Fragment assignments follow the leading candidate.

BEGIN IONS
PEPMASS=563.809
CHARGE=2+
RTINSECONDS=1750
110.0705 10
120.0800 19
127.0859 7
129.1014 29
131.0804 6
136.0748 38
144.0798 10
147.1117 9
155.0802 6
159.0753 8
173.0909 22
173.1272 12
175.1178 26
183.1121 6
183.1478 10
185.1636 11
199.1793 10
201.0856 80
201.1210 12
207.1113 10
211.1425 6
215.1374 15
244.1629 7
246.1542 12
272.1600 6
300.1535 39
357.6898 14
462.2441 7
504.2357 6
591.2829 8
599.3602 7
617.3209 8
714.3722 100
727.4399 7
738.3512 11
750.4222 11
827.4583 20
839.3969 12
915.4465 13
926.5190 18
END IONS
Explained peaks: y1 +R at 175.1178, y2 +A at 246.1542, y4 +EE at 504.2357, y5 +L at 617.3209, y6 +P at 714.3722, y6++ at 357.6898, y7 +L at 827.4583, y8 +V at 926.5190, b2 +AE at 201.0856, b3 +V at 300.1535, a2 at 173.0909, a3 at 272.1600, int(LP-CO) at 183.1478, int(LP) at 211.1425
Top hit: AEVLPLEEAR, 99%
Chemical formula: C49H83N13O17; Intensity explained: 55%; Bonds covered: 7 of 9
Another precursor seems to contribute: ASETFEWTR/2 at m/z 563.76, with b2 at 159.0753, y3 at 462.2441, y4 at 591.2829, y5 at 738.3512, y6 at 839.3969

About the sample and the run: Sample conditions: organism: human gut metagenome; material: feces (ex vivo cultured gut microbiota). Peptides were generated by digestion with trypsin. MS/MS on Orbitrap Exploris 480, fragmentation by HCD.